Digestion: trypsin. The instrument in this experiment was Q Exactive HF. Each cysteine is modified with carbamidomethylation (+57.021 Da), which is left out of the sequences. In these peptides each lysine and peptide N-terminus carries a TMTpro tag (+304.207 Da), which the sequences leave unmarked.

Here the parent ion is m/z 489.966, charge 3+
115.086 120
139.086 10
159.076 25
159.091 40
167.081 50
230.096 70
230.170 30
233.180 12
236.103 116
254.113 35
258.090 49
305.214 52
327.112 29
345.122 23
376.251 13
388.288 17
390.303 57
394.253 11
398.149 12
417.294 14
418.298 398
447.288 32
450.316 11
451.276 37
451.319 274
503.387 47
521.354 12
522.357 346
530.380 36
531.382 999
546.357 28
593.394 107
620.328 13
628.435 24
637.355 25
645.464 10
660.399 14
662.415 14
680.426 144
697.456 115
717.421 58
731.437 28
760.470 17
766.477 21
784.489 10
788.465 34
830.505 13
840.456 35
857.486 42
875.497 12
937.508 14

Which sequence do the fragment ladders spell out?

The 3+ precursor at m/z 489.966 corresponds to a neutral mass of 1466.876 Da.

Here is the y series, read from the C-terminus and starting from water plus a proton (19.018):
y1 451.319: +432.301 = K(+304.21)
y2 522.357: +71.038 = A
y3 593.394: +71.037 = A
y4 680.426: +87.032 = S
y5 840.456: +160.030 = C(+57.02)
y6 937.508: +97.052 = P
Subtract the last y ion from the whole peptide (MH+): 530.38 = perhaps L/I + L/I, after taking off the terminal +304.21

b series, reading in from the N-terminus, initial value a proton (1.007):
b1 418.298: +417.291 = L/I with the terminal +304.21
b2 531.382: +113.084 = L/I
b3 628.435: +97.053 = P
b4 788.465: +160.030 = C(+57.02)
b5 875.497: +87.032 = S
From: last b ion; to: whole peptide (MH+ - H2O); difference: 574.38 = unidentified residues

Spectrum assigned to LLPCSAAK (calc. 1466.878 Da). Caveat: nothing in these steps tells L from I.

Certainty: 0.99
Annotated peaks: 159.076 internal SA | 230.096 internal PC-CO | 258.090 internal PC | 305.214 intact tag | 327.112 internal PCS-H2O | 345.122 internal PCS | 390.303 a1 | 418.298 b1 | 451.319 y1 | 503.387 a2 | 522.357 y2 | 531.382 b2 | 593.394 y3 | 628.435 b3 | 662.415 y4-H2O | 680.426 y4 | 760.470 a4 | 788.465 b4 | 840.456 y5 | 857.486 b5-H2O | 875.497 b5 | 937.508 y6